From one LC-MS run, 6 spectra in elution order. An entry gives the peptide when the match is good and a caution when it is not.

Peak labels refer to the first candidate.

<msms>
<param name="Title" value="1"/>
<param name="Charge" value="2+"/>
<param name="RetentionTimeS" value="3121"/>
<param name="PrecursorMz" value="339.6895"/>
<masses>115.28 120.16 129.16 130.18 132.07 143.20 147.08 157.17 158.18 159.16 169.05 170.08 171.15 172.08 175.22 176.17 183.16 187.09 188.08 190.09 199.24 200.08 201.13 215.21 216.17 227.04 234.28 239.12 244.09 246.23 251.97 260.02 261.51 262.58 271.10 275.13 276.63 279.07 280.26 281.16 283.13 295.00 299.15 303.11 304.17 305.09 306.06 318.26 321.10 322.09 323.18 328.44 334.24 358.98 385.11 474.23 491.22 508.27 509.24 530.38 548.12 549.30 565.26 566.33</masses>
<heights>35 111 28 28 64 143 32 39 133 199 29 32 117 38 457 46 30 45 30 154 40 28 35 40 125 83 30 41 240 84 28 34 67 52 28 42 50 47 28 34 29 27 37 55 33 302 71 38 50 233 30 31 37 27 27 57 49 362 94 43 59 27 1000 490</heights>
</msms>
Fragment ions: no assignments
Top hit: unidentified

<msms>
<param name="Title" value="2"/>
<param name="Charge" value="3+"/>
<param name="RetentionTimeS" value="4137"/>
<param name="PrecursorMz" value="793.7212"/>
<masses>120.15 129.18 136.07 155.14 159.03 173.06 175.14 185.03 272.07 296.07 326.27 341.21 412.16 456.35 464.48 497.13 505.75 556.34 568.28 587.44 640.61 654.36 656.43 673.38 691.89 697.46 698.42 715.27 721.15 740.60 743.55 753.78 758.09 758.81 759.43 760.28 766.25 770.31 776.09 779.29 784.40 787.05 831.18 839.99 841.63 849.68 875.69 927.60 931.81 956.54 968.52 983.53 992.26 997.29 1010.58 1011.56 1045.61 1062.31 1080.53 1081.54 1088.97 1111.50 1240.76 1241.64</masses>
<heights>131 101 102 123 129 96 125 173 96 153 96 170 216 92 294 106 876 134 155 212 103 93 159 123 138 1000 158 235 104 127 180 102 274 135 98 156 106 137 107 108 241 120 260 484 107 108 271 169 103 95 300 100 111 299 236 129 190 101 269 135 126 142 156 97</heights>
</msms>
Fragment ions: no assignments
Top hit: no peptide assigned

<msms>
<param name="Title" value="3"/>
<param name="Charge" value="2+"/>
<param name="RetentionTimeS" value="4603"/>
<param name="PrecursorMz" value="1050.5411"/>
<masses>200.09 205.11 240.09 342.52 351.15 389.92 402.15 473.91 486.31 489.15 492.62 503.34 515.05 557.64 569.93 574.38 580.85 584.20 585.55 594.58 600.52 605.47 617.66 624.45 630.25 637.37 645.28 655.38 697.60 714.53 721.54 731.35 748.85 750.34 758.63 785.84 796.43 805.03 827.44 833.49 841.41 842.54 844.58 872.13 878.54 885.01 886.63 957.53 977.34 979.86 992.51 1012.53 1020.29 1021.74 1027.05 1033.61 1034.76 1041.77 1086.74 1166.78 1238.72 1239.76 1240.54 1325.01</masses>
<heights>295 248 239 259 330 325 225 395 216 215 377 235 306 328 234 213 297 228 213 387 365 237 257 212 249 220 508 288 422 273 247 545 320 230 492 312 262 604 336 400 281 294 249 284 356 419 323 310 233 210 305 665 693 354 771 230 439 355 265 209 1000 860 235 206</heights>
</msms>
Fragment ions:
ion	m/z
y3 +NTR	389.92
y4 +L	503.34
y5 +A	574.38
y6 +A	645.28
y8 +PV	841.41
y12	1238.72
b5	515.05
y4-17	486.31
b7-18	731.35
p-18^2	1041.77
y12 isotope	1239.76
Top hit: ISEQGFSLPGQDPVAALNTR [probable, 90%]
Elemental formula: C91H146N26O31

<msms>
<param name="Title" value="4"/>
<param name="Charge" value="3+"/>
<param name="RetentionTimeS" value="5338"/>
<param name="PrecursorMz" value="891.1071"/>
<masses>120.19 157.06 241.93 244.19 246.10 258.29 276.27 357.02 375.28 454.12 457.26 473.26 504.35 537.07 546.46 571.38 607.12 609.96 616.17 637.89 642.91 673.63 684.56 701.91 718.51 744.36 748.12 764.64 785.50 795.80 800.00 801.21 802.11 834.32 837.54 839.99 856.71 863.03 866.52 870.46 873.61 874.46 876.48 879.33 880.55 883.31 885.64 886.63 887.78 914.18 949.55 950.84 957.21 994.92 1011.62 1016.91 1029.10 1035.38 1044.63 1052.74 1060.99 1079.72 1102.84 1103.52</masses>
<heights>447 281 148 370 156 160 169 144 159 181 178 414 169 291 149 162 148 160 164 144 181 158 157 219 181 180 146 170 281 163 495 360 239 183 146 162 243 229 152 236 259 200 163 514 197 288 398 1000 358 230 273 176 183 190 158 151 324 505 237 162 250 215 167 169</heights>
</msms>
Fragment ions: no assignments
Top hit: unassigned

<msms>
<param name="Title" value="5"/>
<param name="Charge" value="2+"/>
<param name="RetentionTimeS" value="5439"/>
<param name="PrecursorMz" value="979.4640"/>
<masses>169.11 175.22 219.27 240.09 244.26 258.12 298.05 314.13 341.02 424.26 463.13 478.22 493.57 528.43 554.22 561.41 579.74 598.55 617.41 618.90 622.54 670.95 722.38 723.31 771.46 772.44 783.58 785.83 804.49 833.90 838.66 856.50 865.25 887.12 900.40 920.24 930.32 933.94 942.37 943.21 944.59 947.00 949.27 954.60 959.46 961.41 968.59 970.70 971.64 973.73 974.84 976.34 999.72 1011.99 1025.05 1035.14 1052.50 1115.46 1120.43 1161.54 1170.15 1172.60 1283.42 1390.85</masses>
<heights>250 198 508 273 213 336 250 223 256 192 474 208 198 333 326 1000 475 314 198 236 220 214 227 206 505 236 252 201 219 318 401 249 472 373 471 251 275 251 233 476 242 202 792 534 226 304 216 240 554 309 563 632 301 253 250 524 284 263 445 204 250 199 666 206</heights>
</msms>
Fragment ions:
ion	m/z
y1 +R	175.22
y5	617.41
y10	1120.43
y15^2	856.50
b4	463.13
a2	219.27
p-18^2	970.70
Top hit: FVESVFEGIDAFPDETR [outside chance, 30%]

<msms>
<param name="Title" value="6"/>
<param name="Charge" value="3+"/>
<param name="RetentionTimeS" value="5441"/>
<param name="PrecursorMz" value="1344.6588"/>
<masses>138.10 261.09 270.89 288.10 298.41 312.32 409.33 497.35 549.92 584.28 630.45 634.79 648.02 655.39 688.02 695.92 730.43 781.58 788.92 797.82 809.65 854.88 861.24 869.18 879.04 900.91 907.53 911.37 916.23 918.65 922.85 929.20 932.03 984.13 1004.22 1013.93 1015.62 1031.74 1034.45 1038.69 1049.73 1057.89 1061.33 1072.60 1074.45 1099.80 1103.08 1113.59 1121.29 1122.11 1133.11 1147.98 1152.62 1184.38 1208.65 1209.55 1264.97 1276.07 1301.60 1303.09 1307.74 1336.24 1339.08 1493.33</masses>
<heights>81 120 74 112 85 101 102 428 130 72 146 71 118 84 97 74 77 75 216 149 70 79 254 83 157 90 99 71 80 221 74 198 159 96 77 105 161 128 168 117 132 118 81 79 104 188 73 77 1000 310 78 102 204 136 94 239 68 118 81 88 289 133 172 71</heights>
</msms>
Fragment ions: no assignments
Top hit: not identified

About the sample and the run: The sample analysed here came from Methylorubrum extorquens PA1. Recorded for this sample: strain: PA1; material: bacterial cells; setting: in planta (Arabidopsis thaliana phyllosphere). Protein digestion was performed with trypsin. Acquisition: HCD on Orbitrap Fusion. Fragments were measured at unit resolution, so match them within 0.5 m/z.